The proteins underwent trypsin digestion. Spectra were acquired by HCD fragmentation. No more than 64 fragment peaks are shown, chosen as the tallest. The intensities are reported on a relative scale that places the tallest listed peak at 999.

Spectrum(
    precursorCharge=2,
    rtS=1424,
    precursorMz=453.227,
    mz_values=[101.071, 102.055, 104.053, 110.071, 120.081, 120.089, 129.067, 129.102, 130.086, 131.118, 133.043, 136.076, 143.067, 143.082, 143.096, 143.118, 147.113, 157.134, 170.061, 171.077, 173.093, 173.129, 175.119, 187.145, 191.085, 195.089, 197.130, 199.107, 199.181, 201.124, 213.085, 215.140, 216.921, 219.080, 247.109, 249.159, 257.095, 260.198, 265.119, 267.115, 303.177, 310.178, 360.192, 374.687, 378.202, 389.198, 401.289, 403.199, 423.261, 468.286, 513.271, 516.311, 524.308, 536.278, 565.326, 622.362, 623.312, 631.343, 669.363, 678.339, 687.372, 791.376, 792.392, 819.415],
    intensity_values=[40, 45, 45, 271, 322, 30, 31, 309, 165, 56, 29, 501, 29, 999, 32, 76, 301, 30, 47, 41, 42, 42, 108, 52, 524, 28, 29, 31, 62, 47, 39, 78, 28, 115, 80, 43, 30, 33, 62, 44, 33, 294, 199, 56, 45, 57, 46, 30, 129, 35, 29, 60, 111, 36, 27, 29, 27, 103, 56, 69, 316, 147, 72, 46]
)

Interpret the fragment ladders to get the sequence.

Precursor neutral mass is 904.439 Da (m/z 453.227, charge state 2+).

y-ion series, C-terminus onward, starting at 19.018 (water plus a proton):
y1 147.113: +128.095 = K
y2 310.178: +163.065 = Y
y3 423.261: +113.083 = L/I
y4 524.308: +101.047 = T
y5 687.372: +163.064 = Y
Difference between MH+ and the last y ion: 218.07 = a gap consistent with A + M(+15.99), or M + S

The steps fix [218.07]YTLYK, where a mass stands for residues that they leave open. Mass does not tell L from I, so L stands for either.

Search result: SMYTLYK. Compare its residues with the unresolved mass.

SM weighs 218.073, for the gap of 218.07.
The peptide's calculated mass is 904.436 Da.

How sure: 99%
Marked peaks:
- 147.113: y1
- 310.178: y2
- 423.261: y3
- 524.308: y4
- 687.372: y5
- 219.080: b2
- 129.102: y1-H2O
- 130.086: y1-NH3
- 669.363: y5-H2O
- 191.085: a2
- 360.192: internal-YTL-H2O
- 378.202: internal-YTL
- 104.053: Imm-M
- 136.076: Imm-Y